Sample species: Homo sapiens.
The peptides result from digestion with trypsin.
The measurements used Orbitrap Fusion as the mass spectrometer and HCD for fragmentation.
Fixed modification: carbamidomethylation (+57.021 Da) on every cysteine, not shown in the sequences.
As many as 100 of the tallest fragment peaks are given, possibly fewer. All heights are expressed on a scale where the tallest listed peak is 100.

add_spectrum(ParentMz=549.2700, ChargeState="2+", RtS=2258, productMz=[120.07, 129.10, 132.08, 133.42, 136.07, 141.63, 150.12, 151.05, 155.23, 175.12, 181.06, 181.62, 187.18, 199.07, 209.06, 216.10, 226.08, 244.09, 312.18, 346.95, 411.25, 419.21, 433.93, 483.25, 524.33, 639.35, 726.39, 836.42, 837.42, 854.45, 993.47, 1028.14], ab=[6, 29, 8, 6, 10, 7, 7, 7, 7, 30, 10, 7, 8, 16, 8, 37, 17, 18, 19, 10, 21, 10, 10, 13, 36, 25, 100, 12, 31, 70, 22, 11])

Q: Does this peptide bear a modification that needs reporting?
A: No reportable modification.

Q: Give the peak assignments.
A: y1 +R at 175.12, y2 +H at 312.18, y3 +V at 411.25, y4 +L at 524.33, y5 +D at 639.35, y6 +S at 726.39, y7 +Q at 854.45, b2 +NE at 244.09, y7-NH3 at 837.42, y7-NH3²⁺ at 419.21, y8-H2O²⁺ at 483.25, b2-H2O at 226.08, a2 at 216.10

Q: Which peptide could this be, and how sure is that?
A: NEQSDLVHR [secure, 99%]

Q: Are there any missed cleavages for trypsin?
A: Zero.

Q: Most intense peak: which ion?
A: Ion: y6. m/z: 726.39. Corresponds to the last 6 residues (SDLVHR), charge 1+.